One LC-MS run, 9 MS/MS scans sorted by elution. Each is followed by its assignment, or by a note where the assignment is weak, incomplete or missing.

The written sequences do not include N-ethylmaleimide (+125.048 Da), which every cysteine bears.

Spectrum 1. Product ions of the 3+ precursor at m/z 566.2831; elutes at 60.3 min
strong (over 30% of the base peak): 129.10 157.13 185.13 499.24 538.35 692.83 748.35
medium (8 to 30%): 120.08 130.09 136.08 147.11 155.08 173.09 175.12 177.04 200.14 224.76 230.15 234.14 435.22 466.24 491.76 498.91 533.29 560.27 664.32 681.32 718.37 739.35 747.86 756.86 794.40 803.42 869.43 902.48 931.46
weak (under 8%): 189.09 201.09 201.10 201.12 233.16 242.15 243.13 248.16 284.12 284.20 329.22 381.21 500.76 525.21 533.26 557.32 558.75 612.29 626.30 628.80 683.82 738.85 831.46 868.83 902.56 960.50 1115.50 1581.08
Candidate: AIQGATSHHLGQN(deam)FSK
Probability: 55%
Alternatives: AIQGATSHHLGQ(deam)NFSK [45%]
The doubt is over which residue is modified.
Ion assignments under the best match: 120.08 (F immonium), 129.10 (y1-18), 130.09 (y1-17), 147.11 (y1), 155.08 (int AT-18), 157.13 (a2), 173.09 (int AT), 185.13 (b2), 189.09 (int TS), 234.14 (y2), 242.15 (int IQ), 381.21 (y3), 466.24 (y8(2+)), 628.80 (y11(2+)), 664.32 (y12(2+)), 681.32 (y6), 683.82 (y13-18(2+)), 692.83 (y13(2+)), 747.86 (y14-18(2+)), 748.35 (y14-17(2+)), 756.86 (y14(2+)), 794.40 (y7), 931.46 (y8)

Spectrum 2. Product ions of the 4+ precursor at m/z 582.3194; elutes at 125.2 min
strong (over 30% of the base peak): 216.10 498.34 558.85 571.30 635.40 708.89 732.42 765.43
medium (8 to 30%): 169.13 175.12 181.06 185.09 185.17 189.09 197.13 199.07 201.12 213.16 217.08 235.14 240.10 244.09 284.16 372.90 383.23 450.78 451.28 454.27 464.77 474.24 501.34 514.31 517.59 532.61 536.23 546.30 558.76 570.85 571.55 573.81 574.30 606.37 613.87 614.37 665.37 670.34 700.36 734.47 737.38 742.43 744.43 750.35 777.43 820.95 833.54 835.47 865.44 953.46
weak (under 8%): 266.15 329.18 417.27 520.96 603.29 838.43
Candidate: DTPKDLPADQQPSVVVHPILR via the M+1 peak
Probability: 99%
Alternatives: none found
Ion assignments: 175.12 (y1), 189.09 (a2), 199.07 (b2-18), 217.08 (b2), 266.15 (int PSV-18), 284.16 (int PSV), 372.90 (y10(3+)), 383.23 (int PSVV), 417.27 (y7(2+)), 454.27 (int PKDL), 498.34 (y4), 558.85 (y10(2+)), 613.87 (y11-18(2+)), 614.37 (y11-17(2+)), 635.40 (y5), 670.34 (b6), 734.47 (y6), 744.43 (y13(2+)), 833.54 (y7), 838.43 (b8), 953.46 (b9)

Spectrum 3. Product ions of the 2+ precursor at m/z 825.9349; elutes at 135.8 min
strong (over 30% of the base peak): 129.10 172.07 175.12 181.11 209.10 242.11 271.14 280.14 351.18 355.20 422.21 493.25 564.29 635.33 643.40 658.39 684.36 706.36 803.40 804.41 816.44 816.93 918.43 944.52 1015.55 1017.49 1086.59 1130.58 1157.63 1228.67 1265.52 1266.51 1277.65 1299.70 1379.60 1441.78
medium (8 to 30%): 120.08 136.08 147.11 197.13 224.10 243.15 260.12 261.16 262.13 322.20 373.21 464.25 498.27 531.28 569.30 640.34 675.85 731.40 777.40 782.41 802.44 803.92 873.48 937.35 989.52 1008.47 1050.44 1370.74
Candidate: HAAAAAAAAAAAAAAAAASAK via the M+1 peak
Probability: 90%
Alternatives: none found
Ion assignments: 129.10 (y1-18), 147.11 (y1), 181.11 (a2), 209.10 (b2), 262.13 (b3-18), 280.14 (b3), 351.18 (b4), 422.21 (b5), 464.25 (y12-17(2+)), 493.25 (b6), 531.28 (b14(2+)), 564.29 (b7), 635.33 (b8), 706.36 (b9), 731.40 (y9), 777.40 (b10), 802.44 (y10), 816.44 (precursor-18(2+)), 816.93 (precursor-17(2+)), 873.48 (y11), 944.52 (y12), 1015.55 (y13), 1086.59 (y14), 1157.63 (y15), 1228.67 (y16), 1299.70 (y17), 1370.74 (y18), 1441.78 (y19)

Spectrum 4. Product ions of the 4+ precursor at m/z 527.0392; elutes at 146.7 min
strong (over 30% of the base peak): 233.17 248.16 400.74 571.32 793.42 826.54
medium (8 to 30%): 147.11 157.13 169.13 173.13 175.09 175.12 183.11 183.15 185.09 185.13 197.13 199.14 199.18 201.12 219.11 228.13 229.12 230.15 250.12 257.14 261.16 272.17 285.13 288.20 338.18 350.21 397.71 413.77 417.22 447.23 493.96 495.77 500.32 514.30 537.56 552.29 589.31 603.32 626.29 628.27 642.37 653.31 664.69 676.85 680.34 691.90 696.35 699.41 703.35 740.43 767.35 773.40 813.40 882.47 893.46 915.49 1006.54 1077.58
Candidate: (+26)-LGYEHPVAIALDTKGPEIR
Probability: 85%
Alternatives: none found
Ion assignments: 169.13 (a2), 175.12 (y1), 197.13 (b2), 288.20 (y2), 350.21 (y6(2+)), 400.74 (y7(2+)), 447.23 (b8(2+)), 493.96 (y14(3+)), 514.30 (y4), 571.32 (y5), 626.29 (b5), 642.37 (y12(2+)), 691.90 (y13(2+)), 699.41 (y6), 740.43 (y14(2+)), 893.46 (b8), 915.49 (y8), 1006.54 (b9), 1077.58 (b10)

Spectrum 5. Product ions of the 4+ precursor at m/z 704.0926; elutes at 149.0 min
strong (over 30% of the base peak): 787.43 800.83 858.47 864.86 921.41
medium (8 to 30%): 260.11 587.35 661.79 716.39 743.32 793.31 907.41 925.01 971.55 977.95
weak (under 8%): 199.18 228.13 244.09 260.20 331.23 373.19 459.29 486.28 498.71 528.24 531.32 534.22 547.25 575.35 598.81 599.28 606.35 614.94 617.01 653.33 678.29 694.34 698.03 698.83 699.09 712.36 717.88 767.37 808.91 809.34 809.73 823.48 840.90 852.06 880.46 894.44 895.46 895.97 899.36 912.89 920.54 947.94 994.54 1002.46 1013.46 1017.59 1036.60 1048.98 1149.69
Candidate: YRQDDDQRSSAYDQLIAAEQQAIK via the M+1 peak
Probability: 99%
Alternatives: none found
Ion assignments: 244.09 (int QD), 260.20 (y2), 331.23 (y3), 459.29 (y4), 486.28 (y9(2+)), 534.22 (b13(3+)), 587.35 (y5), 661.79 (b11(2+)), 678.29 (b5), 712.36 (y19(3+)), 716.39 (y6), 743.32 (b12(2+)), 787.43 (y7), 793.31 (b6), 800.83 (b13(2+)), 858.47 (y8), 864.86 (b14(2+)), 912.89 (b15-17(2+)), 921.41 (b15(2+)), 971.55 (y9), 977.95 (b16(2+)), 1013.46 (b17(2+)), 1048.98 (b18(2+))

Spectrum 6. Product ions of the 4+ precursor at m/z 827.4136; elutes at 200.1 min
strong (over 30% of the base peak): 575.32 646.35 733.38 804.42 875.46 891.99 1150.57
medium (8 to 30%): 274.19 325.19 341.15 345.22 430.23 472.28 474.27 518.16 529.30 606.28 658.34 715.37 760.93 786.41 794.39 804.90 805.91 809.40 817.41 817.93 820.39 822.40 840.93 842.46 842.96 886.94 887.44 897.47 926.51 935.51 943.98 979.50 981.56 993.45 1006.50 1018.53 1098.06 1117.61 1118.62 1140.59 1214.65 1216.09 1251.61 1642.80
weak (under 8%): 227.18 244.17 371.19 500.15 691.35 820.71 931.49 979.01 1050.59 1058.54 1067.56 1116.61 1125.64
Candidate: SKDVVEPLIKPQWYVSCSDMAASATEAVR via the M+1 peak
Probability: 99%
Alternatives: none found
Ion assignments: 227.18 (int LI), 274.19 (y2), 345.22 (y3), 430.23 (b4), 474.27 (y4), 518.16 (int SCSD), 529.30 (b5), 575.32 (y5), 646.35 (y6), 658.34 (b6), 715.37 (y7-18), 733.38 (y7), 760.93 (b13(2+)), 786.41 (y8-18), 804.42 (y8), 842.46 (b14(2+)), 842.96 (b14(2+) iso1), 875.46 (y9), 891.99 (b15(2+)), 926.51 (b16-18(2+)), 935.51 (b16(2+)), 981.56 (b9), 1006.50 (y10), 1150.57 (b19(2+)), 1216.09 (b20(2+)), 1251.61 (b21(2+))

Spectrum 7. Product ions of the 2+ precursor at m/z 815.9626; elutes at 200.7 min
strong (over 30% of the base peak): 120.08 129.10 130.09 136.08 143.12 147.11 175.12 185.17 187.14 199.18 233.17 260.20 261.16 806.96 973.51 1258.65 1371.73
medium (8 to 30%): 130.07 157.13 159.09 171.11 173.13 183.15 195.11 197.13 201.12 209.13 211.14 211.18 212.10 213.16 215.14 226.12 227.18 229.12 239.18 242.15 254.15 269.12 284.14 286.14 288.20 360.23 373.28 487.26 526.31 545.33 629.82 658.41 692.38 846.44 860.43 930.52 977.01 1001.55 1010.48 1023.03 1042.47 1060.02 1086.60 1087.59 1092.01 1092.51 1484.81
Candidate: unknown

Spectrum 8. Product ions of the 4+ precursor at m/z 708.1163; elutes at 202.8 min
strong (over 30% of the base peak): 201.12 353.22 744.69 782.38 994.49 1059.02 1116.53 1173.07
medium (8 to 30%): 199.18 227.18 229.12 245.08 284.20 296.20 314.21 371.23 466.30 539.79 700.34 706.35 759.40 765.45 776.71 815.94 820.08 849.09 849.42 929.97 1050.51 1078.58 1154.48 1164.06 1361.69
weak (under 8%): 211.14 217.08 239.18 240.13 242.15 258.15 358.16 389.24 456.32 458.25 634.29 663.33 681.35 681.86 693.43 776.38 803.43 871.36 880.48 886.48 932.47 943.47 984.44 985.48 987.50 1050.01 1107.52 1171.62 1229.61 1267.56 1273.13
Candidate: GIISILDEECLRPGEPTDKTFLEK via the M+1 peak
Probability: 99%
Alternatives: none found
Ion assignments: 199.18 (int II-28), 201.12 (int IS), 217.08 (int TD), 227.18 (int II), 229.12 (int LD), 245.08 (int DE), 258.15 (y2-18), 284.20 (b3), 296.20 (int IIS-18), 314.21 (int IIS), 353.22 (b4-18), 358.16 (int LDE), 371.23 (b4), 389.24 (y3), 466.30 (b5-18), 539.79 (y9(2+)), 663.33 (y16(3+)), 681.35 (y12(2+)), 681.86 (y12(2+) iso1), 706.35 (y17(3+)), 744.69 (y18(3+)), 759.40 (y13(2+)), 765.45 (y6), 782.38 (y19(3+)), 815.94 (y14(2+)), 820.08 (y20(3+)), 849.09 (y21(3+)), 849.42 (y21(3+) iso1), 880.48 (y7), 929.97 (y15(2+)), 985.48 (y16-18(2+)), 994.49 (y16(2+)), 1050.01 (y17-18(2+)), 1050.51 (y17-17(2+)), 1059.02 (y17(2+)), 1078.58 (y9), 1107.52 (y18-18(2+)), 1116.53 (y18(2+)), 1164.06 (y19-18(2+)), 1173.07 (y19(2+)), 1229.61 (y20(2+)), 1273.13 (y21(2+)), 1361.69 (y12)

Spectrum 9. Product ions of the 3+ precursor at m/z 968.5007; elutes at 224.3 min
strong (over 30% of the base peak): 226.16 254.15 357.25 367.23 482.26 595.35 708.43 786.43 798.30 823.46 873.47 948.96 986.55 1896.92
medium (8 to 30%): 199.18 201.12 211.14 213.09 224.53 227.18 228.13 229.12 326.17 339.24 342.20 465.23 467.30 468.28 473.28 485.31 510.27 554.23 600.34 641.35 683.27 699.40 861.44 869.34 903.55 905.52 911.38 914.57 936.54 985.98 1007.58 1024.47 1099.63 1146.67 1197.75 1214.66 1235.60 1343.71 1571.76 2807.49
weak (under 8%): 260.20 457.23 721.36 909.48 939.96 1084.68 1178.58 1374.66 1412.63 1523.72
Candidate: (+26)-NLIDLIDLAPDLCEDLLSSVDQPLK
Probability: 90%
Alternatives: none found
Ion assignments: 199.18 (int LI-28), 201.12 (int LS), 211.14 (int PL), 213.09 (int PD), 226.16 (a2), 227.18 (int LI), 229.12 (int ID), 254.15 (b2), 260.20 (y2), 326.17 (int PDL), 339.24 (a3), 342.20 (int LID), 357.25 (y3), 367.23 (b3), 457.23 (int DLID), 465.23 (b4-17), 467.30 (y4-18), 468.28 (y4-17), 482.26 (b4), 485.31 (y4), 554.23 (int PDLC), 595.35 (b5), 600.34 (y5), 683.27 (int PDLCE), 699.40 (y6), 708.43 (b6), 786.43 (y7), 798.30 (int PDLCED), 823.46 (b7), 873.47 (y8), 936.54 (b8), 939.96 (y16-18(2+)), 948.96 (y16(2+)), 986.55 (y9), 1007.58 (b9), 1099.63 (y10), 1214.66 (y11), 1343.71 (y12), 1571.76 (y13), 1896.92 (y16)

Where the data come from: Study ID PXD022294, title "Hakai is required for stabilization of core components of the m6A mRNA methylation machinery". Source organism: Drosophila melanogaster. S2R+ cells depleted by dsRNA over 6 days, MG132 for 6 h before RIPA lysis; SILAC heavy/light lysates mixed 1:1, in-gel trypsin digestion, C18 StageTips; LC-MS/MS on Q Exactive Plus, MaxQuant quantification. Experimental condition: strain: S2R+; material: cells; genotype: control knockdown (lacZ dsRNA). The enzyme used for digestion was trypsin. The fragmentation method was HCD, and the measurements were made on Q Exactive Plus.